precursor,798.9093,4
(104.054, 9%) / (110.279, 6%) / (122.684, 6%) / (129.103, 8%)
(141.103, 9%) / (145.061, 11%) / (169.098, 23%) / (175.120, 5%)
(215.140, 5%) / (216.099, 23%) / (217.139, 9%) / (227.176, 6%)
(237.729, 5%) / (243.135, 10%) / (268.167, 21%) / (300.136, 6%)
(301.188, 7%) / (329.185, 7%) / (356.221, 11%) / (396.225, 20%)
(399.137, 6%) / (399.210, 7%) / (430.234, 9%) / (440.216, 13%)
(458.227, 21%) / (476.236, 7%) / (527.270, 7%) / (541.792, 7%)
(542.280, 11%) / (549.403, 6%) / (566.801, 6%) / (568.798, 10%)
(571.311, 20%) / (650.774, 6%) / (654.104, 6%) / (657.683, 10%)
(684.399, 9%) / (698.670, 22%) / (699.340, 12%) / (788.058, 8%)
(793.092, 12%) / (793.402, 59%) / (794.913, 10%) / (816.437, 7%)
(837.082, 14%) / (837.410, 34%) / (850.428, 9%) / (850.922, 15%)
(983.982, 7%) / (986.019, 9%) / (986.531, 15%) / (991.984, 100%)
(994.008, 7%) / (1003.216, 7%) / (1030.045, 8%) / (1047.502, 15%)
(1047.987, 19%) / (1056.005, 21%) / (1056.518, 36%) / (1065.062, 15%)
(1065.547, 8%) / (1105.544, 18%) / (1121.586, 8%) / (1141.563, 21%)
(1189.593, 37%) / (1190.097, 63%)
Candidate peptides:
- SGALEILMPAVQPADLWKESGRWDFYGR, almost certain
Mods: none
Calculated mass: 3191.5862 Da
Precursor error: +6.8 ppm
Explained intensity: 69%
Bond coverage: 14 of 27
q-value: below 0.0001
Peak labels: immonium M at 104.05; int(PA-CO) at 141.10; b2 at 145.06; int(PA) at 169.10; y1 at 175.12; int(LE-CO) at 215.14; b3 at 216.10; int(IL) at 227.18; int(LE) at 243.14; int(PAV) at 268.17; a4 at 301.19; b4 at 329.19; int(LEI) at 356.22; int(PAVQ) at 396.23; int(MPAV) at 399.21; a5 at 430.23; b5-H2O at 440.22; b5 at 458.23; y4 at 542.28; b6 at 571.31; b7 at 684.40; y20³⁺ at 793.40; y21³⁺ at 837.08; y21³⁺ iso1 at 837.41; y13²⁺ at 850.43; y13²⁺ iso1 at 850.92; y16²⁺ at 991.98; y17-NH3²⁺ at 1047.50; y17²⁺ at 1056.01; y8 at 1056.52; y18²⁺ at 1105.54; y20²⁺ at 1189.59; y20²⁺ iso1 at 1190.10

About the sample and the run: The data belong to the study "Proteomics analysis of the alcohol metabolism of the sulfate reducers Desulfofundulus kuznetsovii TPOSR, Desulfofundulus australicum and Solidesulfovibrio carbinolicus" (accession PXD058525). Conditions of this sample: material: cells; genotype: wild type; treatment: electron donor: ethanol; dose: 20 mM; medium: sulfate basal medium with cobalt and vitamin B12; time: mid-exponential phase. The proteins underwent trypsin digestion. Fragment spectra were generated by HCD and measured on Orbitrap Exploris 480.